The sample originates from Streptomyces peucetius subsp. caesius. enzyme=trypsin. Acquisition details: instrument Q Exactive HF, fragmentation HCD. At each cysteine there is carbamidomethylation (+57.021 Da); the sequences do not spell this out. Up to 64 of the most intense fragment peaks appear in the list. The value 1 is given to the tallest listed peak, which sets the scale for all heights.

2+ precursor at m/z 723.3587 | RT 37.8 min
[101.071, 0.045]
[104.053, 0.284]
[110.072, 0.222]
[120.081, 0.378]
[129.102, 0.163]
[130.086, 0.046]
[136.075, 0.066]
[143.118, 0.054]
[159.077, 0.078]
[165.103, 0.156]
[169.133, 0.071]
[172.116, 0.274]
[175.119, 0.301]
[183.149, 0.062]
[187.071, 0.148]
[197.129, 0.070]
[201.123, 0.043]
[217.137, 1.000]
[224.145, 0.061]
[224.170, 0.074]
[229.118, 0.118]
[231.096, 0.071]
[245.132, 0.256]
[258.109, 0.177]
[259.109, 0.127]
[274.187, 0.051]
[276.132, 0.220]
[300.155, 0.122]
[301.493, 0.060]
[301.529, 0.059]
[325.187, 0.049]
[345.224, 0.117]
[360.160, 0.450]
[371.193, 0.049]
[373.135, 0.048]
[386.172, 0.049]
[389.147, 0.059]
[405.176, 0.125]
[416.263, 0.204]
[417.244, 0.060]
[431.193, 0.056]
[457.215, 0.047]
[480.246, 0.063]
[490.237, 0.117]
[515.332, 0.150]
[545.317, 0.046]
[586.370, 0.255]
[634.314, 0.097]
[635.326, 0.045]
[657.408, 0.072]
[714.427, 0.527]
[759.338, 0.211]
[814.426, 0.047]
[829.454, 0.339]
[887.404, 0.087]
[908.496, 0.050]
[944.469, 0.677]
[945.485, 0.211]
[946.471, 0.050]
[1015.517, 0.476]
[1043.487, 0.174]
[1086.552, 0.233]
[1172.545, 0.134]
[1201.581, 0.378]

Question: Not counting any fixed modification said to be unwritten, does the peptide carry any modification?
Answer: No, none to report.

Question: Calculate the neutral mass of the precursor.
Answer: In daltons, 1444.703, from (m/z − 1.00728) × 2.

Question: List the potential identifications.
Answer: MLDAADDGAAVAAVR
Probability: 99%
Next best: n/a

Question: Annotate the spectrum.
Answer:
ion	m/z
imm. M	104.053
DA-CO internal	159.077
y1	175.119
DA internal	187.071
LD-CO internal	201.123
a2	217.137
LD internal	229.118
b2	245.132
DAA internal	258.109
y2	274.187
LDA internal	300.155
y3	345.224
b3	360.160
LDAA internal	371.193
DAAD internal	373.135
y4	416.263
b4	431.193
y5	515.332
y6	586.370
y7	657.408
y8	714.427
y9	829.454
y10	944.469
y11	1015.517
y12	1086.552
y13	1201.581
Likely interfering peptide: FQEVGGAPGDWER/2 at m/z 724.33, with b2 276.132, b3 405.176, y6 759.338, y8 887.404, y10 1043.487